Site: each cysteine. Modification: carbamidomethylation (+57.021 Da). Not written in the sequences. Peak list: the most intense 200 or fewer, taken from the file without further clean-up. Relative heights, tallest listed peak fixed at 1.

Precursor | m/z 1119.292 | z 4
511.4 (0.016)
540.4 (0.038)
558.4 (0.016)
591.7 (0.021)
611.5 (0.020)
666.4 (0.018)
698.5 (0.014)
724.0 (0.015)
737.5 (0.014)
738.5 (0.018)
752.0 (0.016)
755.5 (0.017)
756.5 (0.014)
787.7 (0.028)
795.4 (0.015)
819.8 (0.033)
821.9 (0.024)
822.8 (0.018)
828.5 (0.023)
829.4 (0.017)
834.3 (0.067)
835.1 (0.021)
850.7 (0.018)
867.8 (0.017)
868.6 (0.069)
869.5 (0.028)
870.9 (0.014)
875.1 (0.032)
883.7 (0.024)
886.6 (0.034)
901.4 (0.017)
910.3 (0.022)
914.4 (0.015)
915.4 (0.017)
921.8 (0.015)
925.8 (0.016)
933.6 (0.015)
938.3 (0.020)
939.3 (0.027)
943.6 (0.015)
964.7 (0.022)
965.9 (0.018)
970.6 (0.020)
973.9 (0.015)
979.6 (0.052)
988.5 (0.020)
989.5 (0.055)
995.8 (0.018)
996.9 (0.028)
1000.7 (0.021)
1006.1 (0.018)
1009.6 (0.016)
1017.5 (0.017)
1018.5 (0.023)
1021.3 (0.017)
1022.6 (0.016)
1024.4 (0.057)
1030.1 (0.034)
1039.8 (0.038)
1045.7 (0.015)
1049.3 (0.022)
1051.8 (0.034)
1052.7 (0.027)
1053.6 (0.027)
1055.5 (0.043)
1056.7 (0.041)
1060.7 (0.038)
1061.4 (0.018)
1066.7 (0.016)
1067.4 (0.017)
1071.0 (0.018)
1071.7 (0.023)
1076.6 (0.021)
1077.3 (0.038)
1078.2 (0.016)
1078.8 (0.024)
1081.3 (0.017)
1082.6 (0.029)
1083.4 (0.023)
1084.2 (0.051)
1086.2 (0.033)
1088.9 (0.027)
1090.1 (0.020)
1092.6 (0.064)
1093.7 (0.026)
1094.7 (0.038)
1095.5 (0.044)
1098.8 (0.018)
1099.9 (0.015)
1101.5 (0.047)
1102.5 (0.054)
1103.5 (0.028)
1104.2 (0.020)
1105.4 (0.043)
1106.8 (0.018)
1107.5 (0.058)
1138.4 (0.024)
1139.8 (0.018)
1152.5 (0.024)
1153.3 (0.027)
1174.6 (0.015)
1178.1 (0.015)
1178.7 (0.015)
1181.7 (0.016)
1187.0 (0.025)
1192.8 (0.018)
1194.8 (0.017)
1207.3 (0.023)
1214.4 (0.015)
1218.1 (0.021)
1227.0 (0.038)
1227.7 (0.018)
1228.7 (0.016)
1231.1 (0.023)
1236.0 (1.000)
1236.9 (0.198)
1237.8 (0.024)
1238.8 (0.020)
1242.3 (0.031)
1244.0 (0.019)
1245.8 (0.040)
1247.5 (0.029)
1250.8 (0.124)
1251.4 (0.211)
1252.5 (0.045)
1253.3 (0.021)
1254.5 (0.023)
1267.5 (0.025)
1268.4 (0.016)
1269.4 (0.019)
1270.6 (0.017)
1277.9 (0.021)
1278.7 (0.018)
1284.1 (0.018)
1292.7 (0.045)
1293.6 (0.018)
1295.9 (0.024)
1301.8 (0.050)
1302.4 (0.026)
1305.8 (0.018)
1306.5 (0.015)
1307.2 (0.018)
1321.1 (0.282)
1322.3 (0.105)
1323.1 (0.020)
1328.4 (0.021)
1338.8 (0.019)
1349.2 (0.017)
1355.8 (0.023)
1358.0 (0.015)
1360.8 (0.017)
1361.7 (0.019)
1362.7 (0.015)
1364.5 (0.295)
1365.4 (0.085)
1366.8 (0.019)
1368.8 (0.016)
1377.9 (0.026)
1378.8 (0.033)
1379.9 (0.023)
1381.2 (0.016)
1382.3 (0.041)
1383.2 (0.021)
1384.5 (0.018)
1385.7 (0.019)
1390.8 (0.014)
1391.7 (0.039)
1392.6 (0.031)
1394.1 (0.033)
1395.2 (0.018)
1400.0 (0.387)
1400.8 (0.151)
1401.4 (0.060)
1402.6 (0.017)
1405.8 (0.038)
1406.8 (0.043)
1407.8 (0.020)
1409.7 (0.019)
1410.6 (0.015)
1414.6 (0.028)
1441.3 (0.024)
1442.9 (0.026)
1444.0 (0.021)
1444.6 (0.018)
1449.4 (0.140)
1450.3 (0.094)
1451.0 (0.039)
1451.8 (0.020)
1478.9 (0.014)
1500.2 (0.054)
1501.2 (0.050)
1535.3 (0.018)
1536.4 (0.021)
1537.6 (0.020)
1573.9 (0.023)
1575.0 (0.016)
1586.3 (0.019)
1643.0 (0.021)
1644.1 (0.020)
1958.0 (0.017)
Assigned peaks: {"1250.8": "y22^2", "1364.5": "b24^2"}
Top candidate: AFQFVETHGEVCPANWTPESPTIKPSPTASKEYFEKVHQ
P(correct): 90%
Competing matches: -
Chemical formula: C203H297N51O62S; Calculated mass: 4473.1376 Da; Intensity explained: 5%; Order not shown by the fragments: A1-T17, P18-K24, P25-Q39

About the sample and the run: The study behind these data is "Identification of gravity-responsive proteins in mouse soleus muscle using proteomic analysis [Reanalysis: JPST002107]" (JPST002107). Taxon: Mus musculus. Experimental condition: strain: C57BL/6J; material: soleus muscle; treatment: hypergravity. Proteins were cut into peptides with trypsin. Tandem mass spectra were obtained on LTQ Orbitrap Elite. Fragments were measured at unit resolution, so match them within 0.5 m/z.